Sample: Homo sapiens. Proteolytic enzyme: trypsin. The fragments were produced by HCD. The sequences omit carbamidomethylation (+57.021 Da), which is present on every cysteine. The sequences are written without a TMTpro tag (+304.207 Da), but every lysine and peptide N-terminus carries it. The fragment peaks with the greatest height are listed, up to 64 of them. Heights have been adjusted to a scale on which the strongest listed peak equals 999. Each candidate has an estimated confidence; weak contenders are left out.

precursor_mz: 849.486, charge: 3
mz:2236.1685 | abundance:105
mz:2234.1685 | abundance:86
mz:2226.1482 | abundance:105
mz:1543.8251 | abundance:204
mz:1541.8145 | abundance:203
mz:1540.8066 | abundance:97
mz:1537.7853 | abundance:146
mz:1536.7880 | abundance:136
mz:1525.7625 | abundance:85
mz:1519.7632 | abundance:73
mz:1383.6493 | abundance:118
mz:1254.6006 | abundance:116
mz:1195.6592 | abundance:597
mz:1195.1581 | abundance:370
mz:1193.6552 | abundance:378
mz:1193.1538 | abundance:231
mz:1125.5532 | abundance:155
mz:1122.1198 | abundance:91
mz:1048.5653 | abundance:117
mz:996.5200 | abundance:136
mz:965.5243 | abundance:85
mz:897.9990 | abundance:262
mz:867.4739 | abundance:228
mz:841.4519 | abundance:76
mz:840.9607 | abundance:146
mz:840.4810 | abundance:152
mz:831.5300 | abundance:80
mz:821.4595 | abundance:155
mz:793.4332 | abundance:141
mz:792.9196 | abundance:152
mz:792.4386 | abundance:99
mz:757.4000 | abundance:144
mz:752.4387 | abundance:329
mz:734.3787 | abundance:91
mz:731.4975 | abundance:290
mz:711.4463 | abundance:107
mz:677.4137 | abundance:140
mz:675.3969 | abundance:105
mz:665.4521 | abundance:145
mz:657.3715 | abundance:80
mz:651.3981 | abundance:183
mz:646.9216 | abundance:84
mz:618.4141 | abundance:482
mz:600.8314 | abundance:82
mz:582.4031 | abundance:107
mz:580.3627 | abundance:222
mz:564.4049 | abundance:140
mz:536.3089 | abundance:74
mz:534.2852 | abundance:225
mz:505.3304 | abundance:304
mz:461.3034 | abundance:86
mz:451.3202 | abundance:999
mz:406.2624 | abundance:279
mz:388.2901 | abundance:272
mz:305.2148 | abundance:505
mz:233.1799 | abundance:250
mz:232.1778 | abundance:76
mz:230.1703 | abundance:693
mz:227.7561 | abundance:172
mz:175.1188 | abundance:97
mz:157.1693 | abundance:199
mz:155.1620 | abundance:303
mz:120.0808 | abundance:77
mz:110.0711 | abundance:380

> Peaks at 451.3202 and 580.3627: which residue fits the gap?
The match is glutamate (E): gap 129.0425, residue mass 129.0426.

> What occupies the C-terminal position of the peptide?
Residue: lysine (K).

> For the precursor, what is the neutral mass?
It is 2545.436 Da, since (m/z − 1.00728) × 3 gives that value.

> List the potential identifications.
TVIIKEEEEDTAEK (prob. 0.99)

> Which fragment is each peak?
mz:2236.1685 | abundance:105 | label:unassigned
mz:2234.1685 | abundance:86 | label:unassigned
mz:2226.1482 | abundance:105 | label:unassigned
mz:1543.8251 | abundance:204 | label:unassigned
mz:1541.8145 | abundance:203 | label:unassigned
mz:1540.8066 | abundance:97 | label:unassigned
mz:1537.7853 | abundance:146 | label:unassigned
mz:1536.7880 | abundance:136 | label:unassigned
mz:1525.7625 | abundance:85 | label:unassigned
mz:1519.7632 | abundance:73 | label:unassigned
mz:1383.6493 | abundance:118 | label:y9+
mz:1254.6006 | abundance:116 | label:y8+
mz:1195.6592 | abundance:597 | label:unassigned
mz:1195.1581 | abundance:370 | label:unassigned
mz:1193.6552 | abundance:378 | label:unassigned
mz:1193.1538 | abundance:231 | label:unassigned
mz:1125.5532 | abundance:155 | label:y7+
mz:1122.1198 | abundance:91 | label:unassigned
mz:1048.5653 | abundance:117 | label:b13++
mz:996.5200 | abundance:136 | label:y6+
mz:965.5243 | abundance:85 | label:unassigned
mz:897.9990 | abundance:262 | label:b10++
mz:867.4739 | abundance:228 | label:y5+
mz:841.4519 | abundance:76 | label:unassigned
mz:840.9607 | abundance:146 | label:unassigned
mz:840.4810 | abundance:152 | label:b9++
mz:831.5300 | abundance:80 | label:unassigned
mz:821.4595 | abundance:155 | label:unassigned
mz:793.4332 | abundance:141 | label:unassigned
mz:792.9196 | abundance:152 | label:unassigned
mz:792.4386 | abundance:99 | label:unassigned
mz:757.4000 | abundance:144 | label:unassigned
mz:752.4387 | abundance:329 | label:unassigned
mz:734.3787 | abundance:91 | label:unassigned
mz:731.4975 | abundance:290 | label:b4+
mz:711.4463 | abundance:107 | label:b7++
mz:677.4137 | abundance:140 | label:unassigned
mz:675.3969 | abundance:105 | label:unassigned
mz:665.4521 | abundance:145 | label:unassigned
mz:657.3715 | abundance:80 | label:unassigned
mz:651.3981 | abundance:183 | label:y3+
mz:646.9216 | abundance:84 | label:b6++
mz:618.4141 | abundance:482 | label:b3+
mz:600.8314 | abundance:82 | label:unassigned
mz:582.4031 | abundance:107 | label:b5++
mz:580.3627 | abundance:222 | label:y2+
mz:564.4049 | abundance:140 | label:unassigned
mz:536.3089 | abundance:74 | label:unassigned
mz:534.2852 | abundance:225 | label:unassigned
mz:505.3304 | abundance:304 | label:b2+
mz:461.3034 | abundance:86 | label:unassigned
mz:451.3202 | abundance:999 | label:y1+
mz:406.2624 | abundance:279 | label:b1+
mz:388.2901 | abundance:272 | label:unassigned
mz:305.2148 | abundance:505 | label:whole tag
mz:233.1799 | abundance:250 | label:unassigned
mz:232.1778 | abundance:76 | label:unassigned
mz:230.1703 | abundance:693 | label:unassigned
mz:227.7561 | abundance:172 | label:unassigned
mz:175.1188 | abundance:97 | label:unassigned
mz:157.1693 | abundance:199 | label:unassigned
mz:155.1620 | abundance:303 | label:unassigned
mz:120.0808 | abundance:77 | label:unassigned
mz:110.0711 | abundance:380 | label:unassigned

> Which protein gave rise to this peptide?
Mediator of DNA damage checkpoint protein 1 (MDC1, Q14676), residues 1836 to 1849.